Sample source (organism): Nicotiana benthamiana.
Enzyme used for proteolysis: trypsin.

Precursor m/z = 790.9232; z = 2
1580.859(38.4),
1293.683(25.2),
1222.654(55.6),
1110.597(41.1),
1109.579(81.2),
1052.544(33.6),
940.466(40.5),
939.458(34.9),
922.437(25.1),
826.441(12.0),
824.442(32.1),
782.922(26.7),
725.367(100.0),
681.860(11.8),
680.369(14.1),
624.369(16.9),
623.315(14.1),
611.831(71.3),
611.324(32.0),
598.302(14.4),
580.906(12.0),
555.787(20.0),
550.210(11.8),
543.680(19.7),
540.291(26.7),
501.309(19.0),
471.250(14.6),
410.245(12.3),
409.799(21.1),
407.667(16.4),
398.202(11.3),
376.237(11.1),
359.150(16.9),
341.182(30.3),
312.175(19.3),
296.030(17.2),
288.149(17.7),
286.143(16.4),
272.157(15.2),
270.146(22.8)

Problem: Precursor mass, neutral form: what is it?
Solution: Evaluating 2 × (m/z − 1.00728) gives 1579.832 Da.

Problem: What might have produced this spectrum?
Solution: {"SLSALGIDVNAHDIR": "99%"}

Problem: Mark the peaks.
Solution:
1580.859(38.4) n/a,
1293.683(25.2) y12,
1222.654(55.6) y11,
1110.597(41.1) n/a,
1109.579(81.2) y10,
1052.544(33.6) y9,
940.466(40.5) y8 iso1,
939.458(34.9) y8,
922.437(25.1) y8-NH3,
826.441(12.0) n/a,
824.442(32.1) y7,
782.922(26.7) n/a,
725.367(100.0) y6,
681.860(11.8) y13-H2O++,
680.369(14.1) n/a,
624.369(16.9) b7-H2O,
623.315(14.1) n/a,
611.831(71.3) y11++,
611.324(32.0) y5,
598.302(14.4) n/a,
580.906(12.0) n/a,
555.787(20.0) n/a,
550.210(11.8) n/a,
543.680(19.7) n/a,
540.291(26.7) y4,
501.309(19.0) n/a,
471.250(14.6) n/a,
410.245(12.3) n/a,
409.799(21.1) n/a,
407.667(16.4) n/a,
398.202(11.3) n/a,
376.237(11.1) n/a,
359.150(16.9) n/a,
341.182(30.3) b4-H2O,
312.175(19.3) n/a,
296.030(17.2) n/a,
288.149(17.7) n/a,
286.143(16.4) n/a,
272.157(15.2) n/a,
270.146(22.8) b3-H2O